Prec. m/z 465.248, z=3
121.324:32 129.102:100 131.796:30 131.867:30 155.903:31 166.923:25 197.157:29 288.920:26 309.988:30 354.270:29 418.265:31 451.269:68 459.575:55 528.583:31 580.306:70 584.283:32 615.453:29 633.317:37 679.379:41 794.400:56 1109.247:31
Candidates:
1. KVDEKDVEYLR (0.99)
Elemental formula: C61H100N16O21
Monoisotopic mass: 1392.7249 Da
Bonds covered: 5 of 10
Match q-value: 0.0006
Protein: FAD-binding oxidoreductase (CPZ25_002245, A0A4P9C684)
Position in protein: 5-15
Protein's organism: Eubacterium maltosivorans
Peak annotations: [(451.269, "y3+"), (459.575, "prec-NH3+++"), (580.306, "y4+"), (633.317, "y10++"), (679.379, "y5+"), (794.400, "y6+")]

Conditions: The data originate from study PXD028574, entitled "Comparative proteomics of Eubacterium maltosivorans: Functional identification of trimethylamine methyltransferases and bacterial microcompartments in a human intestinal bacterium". Material from Eubacterium maltosivorans was analysed. Recorded for this sample: material: cells; medium: basal medium with 2.5 g/L peptone and 2.5 g/L yeast extract; treatment: carnitine; dose: 20 mM; time: late exponential phase. The peptides result from digestion with trypsin. Instrument: Orbitrap Exploris 480 (fragmentation by HCD).